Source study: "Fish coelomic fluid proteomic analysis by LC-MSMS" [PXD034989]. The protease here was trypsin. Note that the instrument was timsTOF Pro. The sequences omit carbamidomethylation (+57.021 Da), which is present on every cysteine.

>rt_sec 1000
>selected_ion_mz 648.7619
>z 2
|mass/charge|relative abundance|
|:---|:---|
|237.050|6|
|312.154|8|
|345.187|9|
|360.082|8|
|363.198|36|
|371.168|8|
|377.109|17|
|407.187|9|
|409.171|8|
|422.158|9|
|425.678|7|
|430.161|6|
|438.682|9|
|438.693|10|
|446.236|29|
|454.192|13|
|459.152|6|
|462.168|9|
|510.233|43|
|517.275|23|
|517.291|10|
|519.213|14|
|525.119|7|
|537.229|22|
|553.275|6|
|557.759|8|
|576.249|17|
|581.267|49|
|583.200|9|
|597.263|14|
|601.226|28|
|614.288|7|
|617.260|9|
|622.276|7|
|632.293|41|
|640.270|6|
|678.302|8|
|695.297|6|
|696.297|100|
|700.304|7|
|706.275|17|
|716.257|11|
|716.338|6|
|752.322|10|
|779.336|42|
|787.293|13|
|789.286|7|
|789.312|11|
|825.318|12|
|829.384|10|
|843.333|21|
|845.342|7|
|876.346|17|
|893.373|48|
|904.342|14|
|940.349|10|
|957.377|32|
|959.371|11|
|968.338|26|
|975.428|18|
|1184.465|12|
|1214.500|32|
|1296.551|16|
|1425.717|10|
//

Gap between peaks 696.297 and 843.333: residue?
The peaks are 147.036 apart, matching methionine (M) with oxidation with residue mass 147.035.

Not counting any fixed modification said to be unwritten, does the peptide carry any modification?
Yes, it bears cyclisation to pyroglutamate on the N-terminus, oxidation on M5 and oxidation on M8.

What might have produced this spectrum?
[-17.0265]-QEVNM[+15.9949]DAM[+15.9949]STR
Confidence: 0.99

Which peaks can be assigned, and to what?
363.198 y3, 510.233 y4, 581.267 y5, 696.297 y6, 843.333 y7, 957.377 y8, 454.192 b4, 601.226 b5, 716.257 b6, 787.293 b7, 345.187 y3-H2O, 446.236 y4-CH4SO, 517.275 y5-CH4SO, 779.336 y7-CH4SO, 825.318 y7-H2O, 893.373 y8-CH4SO, 940.349 y8-NH3, 537.229 b5-CH4SO, 312.154 a3, 377.109 internal NM[+15.9949]D

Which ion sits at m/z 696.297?
The m/z 696.297 peak is y6, meaning the last 6 residues (DAMSTR), charge 1+.

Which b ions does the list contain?
b4, b5, b6 and b7.

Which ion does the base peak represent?
The identity of the m/z 696.297 peak is y6: the last 6 residues (DAMSTR), charge 1+.